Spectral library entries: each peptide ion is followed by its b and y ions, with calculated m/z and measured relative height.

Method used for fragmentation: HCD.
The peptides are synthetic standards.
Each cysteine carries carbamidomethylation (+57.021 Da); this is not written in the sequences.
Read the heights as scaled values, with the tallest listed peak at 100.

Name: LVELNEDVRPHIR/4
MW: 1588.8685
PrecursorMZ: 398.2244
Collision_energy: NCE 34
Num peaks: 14
175.119 33 y1+
213.160 16 b2+
259.833 2 y6+++
261.661 3 y4++
288.203 3 y2+
339.712 10 y5++
342.202 6 b3+
389.246 100 y6++
446.759 22 y7++
511.281 15 y8++
522.315 36 y4+
568.302 32 y9++
624.844 22 y10++
689.365 14 y11++

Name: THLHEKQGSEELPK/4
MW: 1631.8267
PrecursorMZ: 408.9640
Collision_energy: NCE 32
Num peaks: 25
122.586 2 y2++
147.113 24 y1+
239.114 33 b2+
244.166 100 y2+
245.132 8 b4++
340.174 6 b9+++
352.198 14 b3+
357.250 19 y3+
373.701 2 b6++
380.198 5 y7++
383.188 2 b10+++
426.202 5 b11+++
437.730 3 b7++
465.581 4 y12+++
466.241 15 b8++
486.292 15 y4+
489.257 10 b4+
509.757 7 b9++
511.267 6 y13+++
574.278 14 b10++
615.335 8 y5+
618.299 10 b5+
638.799 16 b11++
641.325 3 y11++
759.388 2 y7+

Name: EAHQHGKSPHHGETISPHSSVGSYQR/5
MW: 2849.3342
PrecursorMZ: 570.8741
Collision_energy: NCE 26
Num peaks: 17
416.199 37 b11+++
478.220 23 b13+++
511.903 17 b14+++
555.265 100 b10++
559.273 53 y10++
578.608 18 b16+++
581.280 90 y16+++
610.294 96 y5+
688.328 39 y19+++
709.363 31 y6+
709.855 32 y13++
750.033 25 y21+++
795.707 19 b23+++
795.720 19 y22+++
796.395 48 y7+
802.887 52 y15++
883.427 71 y8+

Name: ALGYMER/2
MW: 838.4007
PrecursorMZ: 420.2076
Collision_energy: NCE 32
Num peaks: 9
175.119 13 y1+
185.128 11 b2+
242.150 5 b3+
299.636 1 y4++
304.162 3 y2+
435.202 11 y3+
598.265 9 y4+
655.287 100 y5+
768.371 5 y6+

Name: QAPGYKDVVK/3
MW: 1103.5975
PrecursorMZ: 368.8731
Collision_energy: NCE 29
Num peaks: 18
147.113 100 y1+
173.128 3 y3++
200.103 7 b2+
230.642 1 y4++
246.181 40 y2+
294.689 5 y5++
323.171 1 b6++
345.250 26 y3+
376.221 9 y6++
404.732 48 y7++
453.258 95 y8++
460.277 50 y4+
479.753 3 b9++
488.777 6 y9++
588.372 31 y5+
751.435 13 y6+
808.456 38 y7+
905.509 3 y8+

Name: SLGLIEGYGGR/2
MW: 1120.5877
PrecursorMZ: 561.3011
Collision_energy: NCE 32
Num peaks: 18
175.119 3 y1+
201.123 37 b2+
232.140 2 y2+
258.145 76 b3+
289.162 9 y3+
371.229 24 b4+
376.190 4 y7++
432.732 1 y8++
452.225 7 y4+
484.313 3 b5+
509.247 61 y5+
517.785 1 y10++
613.356 1 b6+
638.289 100 y6+
751.373 100 y7+
864.457 11 y8+
921.479 91 y9+
1034.563 1 y10+

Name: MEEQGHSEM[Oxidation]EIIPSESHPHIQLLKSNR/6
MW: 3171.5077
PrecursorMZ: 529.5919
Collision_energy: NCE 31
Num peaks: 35
175.119 7 y1+
261.090 10 b2+
309.190 1 y5++
365.732 1 y6++
376.194 5 y3+
390.133 3 b3+
402.575 4 y10+++
429.761 1 y7++
464.677 5 b8++
486.303 4 y8++
504.289 10 y4+
520.286 3 y13+++
538.195 15 b9++
549.297 10 y14+++
554.833 6 y9++
581.648 100 y15+++
602.716 33 b10++
603.359 28 y10++
617.373 7 y5+
619.343 3 y16+++
659.258 3 b11++
671.889 3 y11++
712.272 2 b6+
715.405 6 y12++
730.457 7 y6+
772.340 3 b20+++
779.926 6 y13++
823.442 20 y14++
858.516 8 y7+
871.968 3 y15++
928.346 4 b8+
971.600 5 y8+
1075.382 2 b9+
1204.425 8 b10+
1205.711 6 y10+

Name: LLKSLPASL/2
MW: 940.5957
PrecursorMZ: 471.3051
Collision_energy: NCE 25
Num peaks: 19
132.102 51 y1+
219.134 100 y2+
227.175 23 b2+
290.171 3 y3+
326.723 7 b6++
355.270 4 b3+
362.242 8 b7++
387.224 56 y4+
405.758 23 b8++
414.763 1 y8++
442.302 6 b4+
500.308 3 y5+
555.386 37 b5+
587.340 2 y6+
652.439 5 b6+
715.435 70 y7+
723.476 62 b7+
810.508 50 b8+
828.519 20 y8+

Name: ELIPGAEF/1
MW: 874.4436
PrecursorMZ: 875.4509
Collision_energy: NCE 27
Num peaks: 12
166.086 1 y1+
243.134 4 b2+
295.129 1 y2+
356.218 1 b3+
366.166 1 y3+
423.187 1 y4+
453.271 1 b4+
510.292 1 b5+
520.240 100 y5+
581.329 2 b6+
633.324 5 y6+
710.372 1 b7+

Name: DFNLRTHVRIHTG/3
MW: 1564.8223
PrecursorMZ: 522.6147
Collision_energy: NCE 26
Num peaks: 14
177.087 47 y2+
263.103 6 b2+
410.233 4 y7++
442.722 13 b7++
460.757 5 y8++
538.807 9 y9++
570.307 6 b9++
583.331 7 y5+
595.349 15 y10++
626.849 4 b10++
652.371 65 y11++
682.399 7 y6+
695.379 100 b11++
725.905 5 y12++

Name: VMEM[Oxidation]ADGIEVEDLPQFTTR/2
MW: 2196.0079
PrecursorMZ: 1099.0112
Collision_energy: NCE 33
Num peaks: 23
175.119 7 y1+
231.116 12 b2+
276.167 7 y2+
360.159 15 b3+
377.214 15 y3+
507.194 9 b4+
524.283 12 y4+
578.231 4 b5+
652.341 4 y5+
693.258 8 b6+
749.394 100 y6+
750.280 5 b7+
862.478 54 y7+
977.505 22 y8+
992.406 6 b9+
1091.475 1 b10+
1106.548 34 y9+
1205.616 27 y10+
1334.659 50 y11+
1447.743 6 y12+
1504.764 15 y13+
1619.791 7 y14+
1690.828 3 y15+

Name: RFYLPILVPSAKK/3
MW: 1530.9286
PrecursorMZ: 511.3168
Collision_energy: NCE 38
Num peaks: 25
147.113 7 y1+
234.124 1 b3++
265.668 26 y5++
275.208 17 y2+
290.666 4 b4++
304.177 3 b2+
315.203 2 y6++
339.192 16 b5++
346.245 11 y3+
395.734 1 b6++
428.287 1 y8++
433.277 16 y4+
452.276 1 b7++
467.240 25 b3+
476.813 1 y9++
530.330 100 y5+
580.324 96 b4+
629.398 15 y6+
677.377 2 b5+
742.482 12 y7+
790.461 44 b6+
855.566 2 y8+
903.545 23 b7+
952.619 1 y9+
1002.614 2 b8+

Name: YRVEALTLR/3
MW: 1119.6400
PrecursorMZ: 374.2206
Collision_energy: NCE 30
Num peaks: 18
160.589 1 b2++
175.119 27 y1+
195.129 3 y3++
251.671 2 y4++
274.645 5 b4++
288.203 25 y2+
310.164 1 b5++
320.172 17 b2+
389.251 100 y3+
417.229 1 b7++
419.240 10 b3+
479.296 5 y8++
502.335 24 y4+
548.283 55 b4+
573.372 12 y5+
619.320 70 b5+
702.414 2 y6+
732.404 7 b6+

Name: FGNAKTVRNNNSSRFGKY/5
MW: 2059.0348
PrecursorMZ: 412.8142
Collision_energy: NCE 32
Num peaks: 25
182.081 100 y1+
205.097 8 b2+
292.168 3 b8+++
310.176 6 y2+
319.140 11 b3+
367.198 3 y3+
390.177 4 b4+
422.719 6 y7++
448.225 7 y11+++
479.741 12 y8++
481.248 10 y12+++
514.266 6 y4+
514.931 39 y13+++
516.266 6 b14+++
518.272 3 b5+
557.629 27 y14+++
565.289 7 b15+++
581.308 31 y15+++
608.813 5 b11++
671.834 4 y11++
721.368 9 y12++
757.399 4 y6+
771.892 31 y13++
835.940 4 y14++
844.431 5 y7+